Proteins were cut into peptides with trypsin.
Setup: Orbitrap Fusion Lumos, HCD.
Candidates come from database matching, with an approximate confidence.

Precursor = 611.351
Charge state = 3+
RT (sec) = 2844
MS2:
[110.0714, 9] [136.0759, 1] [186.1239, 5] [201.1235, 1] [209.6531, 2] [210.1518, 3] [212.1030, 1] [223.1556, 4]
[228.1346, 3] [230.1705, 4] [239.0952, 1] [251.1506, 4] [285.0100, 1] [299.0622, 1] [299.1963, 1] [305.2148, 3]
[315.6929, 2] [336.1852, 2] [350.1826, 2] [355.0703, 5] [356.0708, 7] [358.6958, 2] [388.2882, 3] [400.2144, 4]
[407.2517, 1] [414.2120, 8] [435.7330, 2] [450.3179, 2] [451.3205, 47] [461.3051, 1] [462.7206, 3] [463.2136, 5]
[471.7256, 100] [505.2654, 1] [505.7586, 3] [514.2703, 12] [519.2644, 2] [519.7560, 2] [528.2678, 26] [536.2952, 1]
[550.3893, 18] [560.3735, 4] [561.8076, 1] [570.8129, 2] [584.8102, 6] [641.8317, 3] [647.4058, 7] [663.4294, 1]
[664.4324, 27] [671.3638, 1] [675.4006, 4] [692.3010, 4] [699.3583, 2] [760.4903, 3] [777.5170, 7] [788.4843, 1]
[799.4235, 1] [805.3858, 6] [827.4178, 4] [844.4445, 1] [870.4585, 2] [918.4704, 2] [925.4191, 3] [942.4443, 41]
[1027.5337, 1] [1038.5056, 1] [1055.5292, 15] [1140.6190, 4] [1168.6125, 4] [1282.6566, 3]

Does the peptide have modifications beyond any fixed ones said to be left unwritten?
Yes, the following: a TMTpro tag on K12.

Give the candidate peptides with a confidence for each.
1) HLREYQDLLNVK(tmtpro)	99%

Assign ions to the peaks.
471.7256 = b7^2, 451.3205 = y1, 942.4443 = b7, 664.4324 = y3, 528.2678 = b8^2, 550.3893 = y2, 1055.5292 = b8, 110.0714 = Imm-H, 414.2120 = b6^2, 647.4058 = y3-17, 777.5170 = y4, 584.8102 = b9^2, 463.2136 = b7-17^2, 251.1506 = b2, 1140.6190 = a9, 1168.6125 = b9, 223.1556 = a2, 827.4178 = b6, 305.2148 = whole tag, 641.8317 = b10^2, 760.4903 = y4-17, 228.1346 = int(LN), 462.7206 = b7-18^2, 925.4191 = b7-17, 1282.6566 = b10, 519.2644 = b4-17, 699.3583 = b5, 519.7560 = b8-17^2, 350.1826 = b5^2, 536.2952 = b4, 1027.5337 = a8, 407.2517 = b3, 136.0759 = Imm-Y, 1038.5056 = b8-17, 671.3638 = a5, 799.4235 = a6